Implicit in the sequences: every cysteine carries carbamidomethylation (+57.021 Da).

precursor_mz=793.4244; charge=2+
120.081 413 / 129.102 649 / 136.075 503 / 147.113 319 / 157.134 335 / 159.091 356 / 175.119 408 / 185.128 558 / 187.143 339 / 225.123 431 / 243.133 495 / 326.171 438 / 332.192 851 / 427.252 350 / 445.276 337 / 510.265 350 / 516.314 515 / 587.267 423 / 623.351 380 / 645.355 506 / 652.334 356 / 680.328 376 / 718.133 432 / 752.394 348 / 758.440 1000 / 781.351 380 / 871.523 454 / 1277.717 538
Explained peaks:
147.11,y1 +K
332.19,y3 +GQ
445.28,y4 +I
516.31,y5 +A
645.36,y6 +E
758.44,y7 +I
871.52,y8 +I
243.13,b2 +[Acetyl]-SL
587.27,b5 +TNE
129.10,y1-H2O
225.12,b2-H2O
326.17,b3-H2O
157.13,internal-AI-CO
185.13,internal-AI
427.25,internal-IIEA
Suggested sequence: [Acetyl]-SLTNEQIIEAIGQK - 99%
Chemical formula: C68H116N18O25; Calculated monoisotopic mass: 1584.8359 Da; Precursor error: -1.0 ppm; Bond coverage: 9 of 13; Neutral mass: 1584.834 Da; Order not fixed by the main ion series: S1-L2, T3-E5, G12-Q13

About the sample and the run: Experimental condition: material: biological traces on historical clothing; extract: SDS-PAGE single band, trypsin digest. For digestion, trypsin was used. These spectra were measured on Orbitrap Astral.